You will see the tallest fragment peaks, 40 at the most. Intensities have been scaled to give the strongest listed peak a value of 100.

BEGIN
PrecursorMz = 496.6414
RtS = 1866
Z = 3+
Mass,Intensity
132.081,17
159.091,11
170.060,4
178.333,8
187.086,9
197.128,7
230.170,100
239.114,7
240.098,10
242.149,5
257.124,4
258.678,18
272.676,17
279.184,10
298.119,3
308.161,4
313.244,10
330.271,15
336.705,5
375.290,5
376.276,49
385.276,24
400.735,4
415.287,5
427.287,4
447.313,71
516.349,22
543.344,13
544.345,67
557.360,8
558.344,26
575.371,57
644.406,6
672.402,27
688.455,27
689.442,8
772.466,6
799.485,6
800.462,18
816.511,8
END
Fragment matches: 159.091 (imm(W)); 230.170 (intact tag); 242.149 (internal QL); 257.124 (internal QQ); 272.676 (b2^2); 330.271 (a1); 336.705 (b3^2); 376.276 (y1); 400.735 (b4^2); 447.313 (y2); 516.349 (a2); 544.345 (b2); 557.360 (y3-18); 558.344 (y3-17); 575.371 (y3); 644.406 (a3); 672.402 (b3); 688.455 (y4); 772.466 (a4); 799.485 (y5-17); 800.462 (b4); 816.511 (y5)
Assignment: K[TMT6plex]WQQLQAK[TMT6plex] (fairly high, 85%); or [TMT6plex]-KWQQLQAK[TMT6plex] (very low, 10%)
The site of the modification is ambiguous.
PTMs: a TMT 6/10/11-plex tag on K1 and a TMT 6/10/11-plex tag on K8 | Monoisotopic mass: 1486.9026 Da | Share of listed intensity explained: 77% | Source protein: Pre-mRNA-processing-splicing factor 8 (PRPF8, Q6P2Q9) | Protein positions: 36-43

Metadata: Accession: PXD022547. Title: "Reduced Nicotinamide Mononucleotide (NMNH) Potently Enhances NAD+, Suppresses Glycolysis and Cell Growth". Sample source (organism): Homo sapiens. The sample: material: cultured cells. Proteins were proteolysed with trypsin. Acquired on Orbitrap Fusion Lumos with HCD.